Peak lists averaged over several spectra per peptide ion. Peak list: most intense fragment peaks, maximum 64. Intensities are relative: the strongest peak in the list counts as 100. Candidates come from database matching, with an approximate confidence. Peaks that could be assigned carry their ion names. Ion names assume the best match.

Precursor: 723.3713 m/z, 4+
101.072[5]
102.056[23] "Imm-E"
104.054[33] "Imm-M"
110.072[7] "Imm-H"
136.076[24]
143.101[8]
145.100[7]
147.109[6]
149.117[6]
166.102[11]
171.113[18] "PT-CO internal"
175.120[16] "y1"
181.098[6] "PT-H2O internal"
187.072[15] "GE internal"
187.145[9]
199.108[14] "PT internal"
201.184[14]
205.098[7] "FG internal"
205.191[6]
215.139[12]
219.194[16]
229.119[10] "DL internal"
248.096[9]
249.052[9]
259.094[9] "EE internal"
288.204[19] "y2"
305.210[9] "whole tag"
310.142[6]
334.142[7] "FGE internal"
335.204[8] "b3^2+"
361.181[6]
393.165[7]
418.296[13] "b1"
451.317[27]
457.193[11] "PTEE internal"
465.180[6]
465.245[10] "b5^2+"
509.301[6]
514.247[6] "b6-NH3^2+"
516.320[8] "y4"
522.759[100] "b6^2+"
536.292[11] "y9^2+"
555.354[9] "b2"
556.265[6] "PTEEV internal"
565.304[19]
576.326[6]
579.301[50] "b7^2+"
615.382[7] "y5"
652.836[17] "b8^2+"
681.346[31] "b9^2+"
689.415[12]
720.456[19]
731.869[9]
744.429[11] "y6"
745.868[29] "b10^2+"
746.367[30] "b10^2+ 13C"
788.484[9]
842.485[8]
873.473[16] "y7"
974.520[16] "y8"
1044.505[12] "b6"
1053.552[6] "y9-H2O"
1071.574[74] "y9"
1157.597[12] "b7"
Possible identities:
  [iTRAQ8plex]-LHNMEDLFGEVMVPTEEVVEIR	0.99
Modifications: an iTRAQ 8-plex tag on the N-terminus
Calculated mass: 2889.4559 Da
Share of listed intensity explained: 71%
Bond coverage: 17 of 21
Protein's organism: Escherichia coli
Residues the ladder does not order: M4-E5, V11-V13, V19-E20

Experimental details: The sample was obtained from Escherichia coli. Tandem mass spectra were obtained by HCD.